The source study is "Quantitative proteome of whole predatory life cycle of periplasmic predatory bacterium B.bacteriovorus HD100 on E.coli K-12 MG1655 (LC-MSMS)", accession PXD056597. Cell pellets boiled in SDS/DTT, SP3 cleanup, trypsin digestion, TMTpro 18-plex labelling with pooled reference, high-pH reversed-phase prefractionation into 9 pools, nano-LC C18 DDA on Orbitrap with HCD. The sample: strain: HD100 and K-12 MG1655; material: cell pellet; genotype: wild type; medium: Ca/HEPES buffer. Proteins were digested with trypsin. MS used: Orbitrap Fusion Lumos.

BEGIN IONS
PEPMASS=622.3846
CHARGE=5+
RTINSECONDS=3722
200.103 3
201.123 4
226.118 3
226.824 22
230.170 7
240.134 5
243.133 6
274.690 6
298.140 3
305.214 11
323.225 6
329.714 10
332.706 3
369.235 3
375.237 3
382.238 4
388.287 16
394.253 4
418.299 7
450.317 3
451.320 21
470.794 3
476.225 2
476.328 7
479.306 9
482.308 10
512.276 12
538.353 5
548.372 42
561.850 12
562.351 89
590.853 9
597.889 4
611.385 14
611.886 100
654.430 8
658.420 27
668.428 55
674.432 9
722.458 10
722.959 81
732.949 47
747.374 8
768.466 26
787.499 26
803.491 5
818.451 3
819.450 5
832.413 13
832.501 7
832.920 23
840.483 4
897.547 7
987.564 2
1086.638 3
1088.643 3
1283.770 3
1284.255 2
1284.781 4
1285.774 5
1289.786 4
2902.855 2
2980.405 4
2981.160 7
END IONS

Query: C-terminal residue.
Lysine, written K.

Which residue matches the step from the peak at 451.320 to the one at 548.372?
With a residue mass of 97.053, proline (P) matches the gap of 97.052.

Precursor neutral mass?
First m/z − 1.00728, then × 5: 3106.887 Da.

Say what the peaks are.
200.103 [internal AQ] | 226.118 [internal QP] | 240.134 [internal PAA] | 243.133 [internal LE] | 274.690 [y(2)++] | 305.214 [intact tag] | 394.253 [y(5)++] | 418.299 [b(1)+] | 451.320 [y(1)+] | 476.328 [b(3)++] | 482.308 [y(9)+++] | 548.372 [y(2)+] | 562.351 [b(5)++] | 611.886 [b(6)++] | 658.420 [internal PGAK(tmtpro)] | 668.428 [b(7)++] | 674.432 [y(8)++] | 722.959 [y(9)++] | 732.949 [b(8)++] | 768.466 [b(9)++] | 787.499 [y(5)+] | 832.501 [b(10)++] | 897.547 [y(18)+++]

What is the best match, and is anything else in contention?
#1 (tmtpro)-LTK(tmtpro)GDVLEAQPGAK(tmtpro)PAAPK(tmtpro): 99%

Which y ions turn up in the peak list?
y1, y2, y5, y8, y9 and y18.

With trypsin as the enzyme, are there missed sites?
Missed cleavages: 1; C-terminal to K3.

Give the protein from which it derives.
Dihydrolipoyllysine-residue succinyltransferase component of 2-oxoglutarate dehydrogenase complex (sucB, Q6MJP1), residues 149 to 167.